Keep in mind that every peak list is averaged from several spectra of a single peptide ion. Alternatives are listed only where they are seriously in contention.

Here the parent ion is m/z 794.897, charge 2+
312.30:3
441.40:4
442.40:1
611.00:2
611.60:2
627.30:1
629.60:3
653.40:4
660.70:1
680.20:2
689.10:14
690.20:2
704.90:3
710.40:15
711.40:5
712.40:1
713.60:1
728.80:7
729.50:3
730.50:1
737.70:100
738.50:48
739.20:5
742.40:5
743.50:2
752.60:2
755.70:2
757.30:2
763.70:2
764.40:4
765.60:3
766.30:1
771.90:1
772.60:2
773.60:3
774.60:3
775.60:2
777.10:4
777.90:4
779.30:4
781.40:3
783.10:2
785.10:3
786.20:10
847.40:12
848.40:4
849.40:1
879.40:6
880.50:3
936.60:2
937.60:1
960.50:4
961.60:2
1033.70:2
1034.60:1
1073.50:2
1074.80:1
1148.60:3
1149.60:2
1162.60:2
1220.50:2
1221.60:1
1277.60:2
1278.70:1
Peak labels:
  312.30 y2+
  441.40 y3+
  653.40 y5+
  710.40 y6+
  847.40 y7+
  960.50 y8+
  611.00 y10++
  689.10 y12++
  737.70 y13++
  742.40 b7+
  879.40 b8+
  936.60 b9+
  1148.60 b11+
  1277.60 b12+
  786.20 parent-H2O++
  442.40 y3+ 13C
  711.40 y6+ 13C
  743.50 b7+ 13C
  848.40 y7+ 13C
  880.50 b8+ 13C
  937.60 b9+ 13C
  961.60 y8+ 13C
  1149.60 b11+ 13C
  1278.70 b12+ 13C
Proposed sequence: DPGVFLIHGPDEHR [99%]
Chemical formula: C71H105N21O21 | Theoretical neutral mass: 1587.7794 Da

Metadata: In terms of species, the sample is from Rattus norvegicus. Fragmentation was carried out by CID. Fragment m/z values are accurate only to about 0.5.